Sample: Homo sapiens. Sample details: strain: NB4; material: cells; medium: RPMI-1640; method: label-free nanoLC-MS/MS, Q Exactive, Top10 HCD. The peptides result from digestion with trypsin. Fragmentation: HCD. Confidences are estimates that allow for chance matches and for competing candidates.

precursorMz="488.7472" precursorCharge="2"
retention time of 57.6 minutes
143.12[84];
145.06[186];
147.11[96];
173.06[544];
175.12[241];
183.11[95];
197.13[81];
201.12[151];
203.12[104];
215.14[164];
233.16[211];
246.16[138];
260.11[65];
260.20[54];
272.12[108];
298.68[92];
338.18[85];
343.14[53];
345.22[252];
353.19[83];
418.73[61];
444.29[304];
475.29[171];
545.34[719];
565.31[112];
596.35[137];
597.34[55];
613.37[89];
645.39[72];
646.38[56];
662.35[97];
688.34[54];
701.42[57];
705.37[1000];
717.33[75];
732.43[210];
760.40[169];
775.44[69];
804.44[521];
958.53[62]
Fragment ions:
705.37 → y6
545.34 → y5
173.06 → b1
804.44 → y7
444.29 → y4
345.22 → y3
175.12 → y1
145.06 → a1
201.12 → internal TV
246.16 → y2
272.12 → b2
183.11 → internal TV-H2O
353.19 → y6^2
260.11 → internal VC(+57.02)
688.34 → y6-NH3
Best candidate: (+43.01)-EVC(+57.02)TVVAR - confident
Elemental formula: C39H69N13O14S | Bond coverage: 7 of 7 | Order not shown by the fragments: none